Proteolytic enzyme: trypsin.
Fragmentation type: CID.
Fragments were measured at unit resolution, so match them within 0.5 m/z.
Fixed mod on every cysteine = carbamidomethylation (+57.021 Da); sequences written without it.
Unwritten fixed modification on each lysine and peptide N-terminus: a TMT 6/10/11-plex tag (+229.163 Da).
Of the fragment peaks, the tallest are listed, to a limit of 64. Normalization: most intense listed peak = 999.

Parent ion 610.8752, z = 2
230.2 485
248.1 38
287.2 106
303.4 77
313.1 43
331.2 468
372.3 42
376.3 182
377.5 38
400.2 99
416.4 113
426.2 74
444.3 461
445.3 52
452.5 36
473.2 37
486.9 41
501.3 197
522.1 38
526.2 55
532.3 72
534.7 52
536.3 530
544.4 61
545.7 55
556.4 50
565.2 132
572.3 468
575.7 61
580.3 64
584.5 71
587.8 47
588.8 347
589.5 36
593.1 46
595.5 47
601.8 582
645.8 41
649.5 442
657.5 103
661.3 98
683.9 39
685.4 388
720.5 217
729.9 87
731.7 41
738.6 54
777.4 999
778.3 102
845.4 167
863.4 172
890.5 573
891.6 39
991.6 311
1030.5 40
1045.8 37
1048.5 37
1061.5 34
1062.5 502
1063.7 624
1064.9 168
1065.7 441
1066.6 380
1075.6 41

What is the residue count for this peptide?
7 residues in total.

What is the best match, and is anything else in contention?
  TIGAICK (confidence 99%)

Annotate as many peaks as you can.
331.2 = b1, 376.3 = y1, 377.5 = y1 iso1, 416.4 = a2, 426.2 = b2-H2O, 444.3 = b2, 445.3 = b2 iso1, 501.3 = b3, 536.3 = y2, 544.4 = a4, 572.3 = b4, 601.8 = parent-H2O++, 649.5 = y3, 657.5 = a5, 685.4 = b5, 720.5 = y4, 777.4 = y5, 778.3 = y5 iso1, 845.4 = b6, 890.5 = y6, 891.6 = y6 iso1

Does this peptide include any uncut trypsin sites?
It has none.

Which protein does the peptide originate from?
Porphobilinogen deaminase (HMBS, P08397, Homo sapiens), residues 109 to 115; it is shared, with other genes numbering 1.